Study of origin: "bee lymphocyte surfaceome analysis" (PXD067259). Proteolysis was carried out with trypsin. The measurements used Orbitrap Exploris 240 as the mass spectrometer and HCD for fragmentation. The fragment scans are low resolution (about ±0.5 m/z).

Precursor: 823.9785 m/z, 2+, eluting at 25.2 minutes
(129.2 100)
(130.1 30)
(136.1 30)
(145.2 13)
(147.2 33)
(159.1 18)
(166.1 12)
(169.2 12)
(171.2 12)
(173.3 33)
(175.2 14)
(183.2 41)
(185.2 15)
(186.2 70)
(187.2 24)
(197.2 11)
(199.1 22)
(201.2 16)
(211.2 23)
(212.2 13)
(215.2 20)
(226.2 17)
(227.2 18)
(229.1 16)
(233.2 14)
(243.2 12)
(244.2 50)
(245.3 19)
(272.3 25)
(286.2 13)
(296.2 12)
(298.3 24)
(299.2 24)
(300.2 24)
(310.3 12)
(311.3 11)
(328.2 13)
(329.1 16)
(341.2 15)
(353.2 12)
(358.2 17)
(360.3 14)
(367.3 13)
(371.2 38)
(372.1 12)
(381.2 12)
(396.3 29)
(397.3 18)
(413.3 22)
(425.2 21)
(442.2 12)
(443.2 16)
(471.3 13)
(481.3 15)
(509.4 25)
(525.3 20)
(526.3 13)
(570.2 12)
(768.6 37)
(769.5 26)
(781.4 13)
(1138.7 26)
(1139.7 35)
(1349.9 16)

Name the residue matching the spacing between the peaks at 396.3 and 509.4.
The gap is 113.1, which matches leucine or isoleucine (L/I), residue mass 113.1.

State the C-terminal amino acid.
Lysine (K)

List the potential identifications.
LGKPIPSADPTVLNPK
Conf.: 99%

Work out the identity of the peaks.
y1-H2O 129.2 | y2 244.2 | y7 768.6 | y1 147.2 | b4 396.3 | y11 1138.7 | b5 509.4 | y2-NH3 227.2 | y3 358.2 | y2-H2O 226.2 | y3-NH3 341.2 | y4 471.3 | b2 171.2

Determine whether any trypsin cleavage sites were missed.
Count: 0.

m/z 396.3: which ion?
The peak at m/z 396.3 is the ion b4, which here means the first 4 residues (LGKP), charge 1+.